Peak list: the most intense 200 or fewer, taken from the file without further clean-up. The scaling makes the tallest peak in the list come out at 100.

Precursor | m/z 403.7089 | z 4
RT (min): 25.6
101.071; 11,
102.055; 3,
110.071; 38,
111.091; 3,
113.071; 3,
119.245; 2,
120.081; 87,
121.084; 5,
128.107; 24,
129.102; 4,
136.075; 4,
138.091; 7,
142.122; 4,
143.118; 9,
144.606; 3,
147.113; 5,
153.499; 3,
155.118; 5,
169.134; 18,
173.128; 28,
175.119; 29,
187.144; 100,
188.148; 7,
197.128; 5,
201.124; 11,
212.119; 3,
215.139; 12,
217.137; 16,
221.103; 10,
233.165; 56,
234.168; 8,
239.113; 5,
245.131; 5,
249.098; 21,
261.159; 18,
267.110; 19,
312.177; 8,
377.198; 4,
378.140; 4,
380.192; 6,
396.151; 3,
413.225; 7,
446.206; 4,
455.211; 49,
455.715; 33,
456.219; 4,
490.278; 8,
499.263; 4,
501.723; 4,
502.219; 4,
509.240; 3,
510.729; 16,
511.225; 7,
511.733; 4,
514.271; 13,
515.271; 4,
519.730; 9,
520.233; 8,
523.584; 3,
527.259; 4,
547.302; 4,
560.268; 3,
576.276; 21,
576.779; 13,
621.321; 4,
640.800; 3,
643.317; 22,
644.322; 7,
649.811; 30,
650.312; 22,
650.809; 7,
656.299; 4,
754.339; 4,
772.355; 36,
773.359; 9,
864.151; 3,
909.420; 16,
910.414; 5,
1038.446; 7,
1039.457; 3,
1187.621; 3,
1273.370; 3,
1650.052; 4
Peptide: VTLFLEHEETTHR
Confidence in the match: 0.99
Elemental formula: C71H110N20O23
Monoisotopic mass: 1610.8053 Da
Error: +0.8 ppm
Share of listed intensity explained: 80%
Bond coverage: 11 of 12
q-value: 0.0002
Protein match: Complement C4 (LOC106573398, A0ABM3EVL7)
Position in protein: 53-65
Species: Salmo salar
Stretches of unproven order: V1-T2
Fragment annotation:
mz,ion
102.055,immonium E
110.071,immonium H
120.081,immonium F
121.084,immonium F 13C
173.128,a_2
175.119,y_1
187.144,internal TL-CO
188.148,internal TL-CO 13C
197.128,internal TL-H2O
201.124,b_2
215.139,internal TL
221.103,internal TH-H2O
233.165,internal LF-CO
234.168,internal LF-CO 13C
239.113,internal TH
249.098,internal EH-H2O
261.159,internal LF
267.110,internal EH
312.177,y_2
378.140,internal EHE-H2O
380.192,internal LEH
396.151,internal EHE
413.225,y_3
446.206,y_7-H2O²⁺
455.211,y_7²⁺
455.715,y_7²⁺ 13C
456.219,y_7²⁺ 13C2
510.729,y_8-H2O²⁺
514.271,y_4
515.271,y_4 13C
519.730,y_8²⁺
520.233,y_8²⁺ 13C
527.259,internal FLEH
576.276,y_9²⁺
576.779,y_9²⁺ 13C
640.800,y_10-H2O²⁺
643.317,y_5
644.322,y_5 13C
649.811,y_10²⁺
650.312,y_10²⁺ 13C
650.809,y_10²⁺ 13C2
754.339,y_6-H2O
772.355,y_6
773.359,y_6 13C
909.420,y_7
1038.446,y_8
1039.457,y_8 13C

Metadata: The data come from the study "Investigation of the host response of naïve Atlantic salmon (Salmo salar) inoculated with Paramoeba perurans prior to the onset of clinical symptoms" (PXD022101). The sample comes from Salmo salar. The enzyme used for digestion was trypsin. Acquisition: HCD on Q Exactive.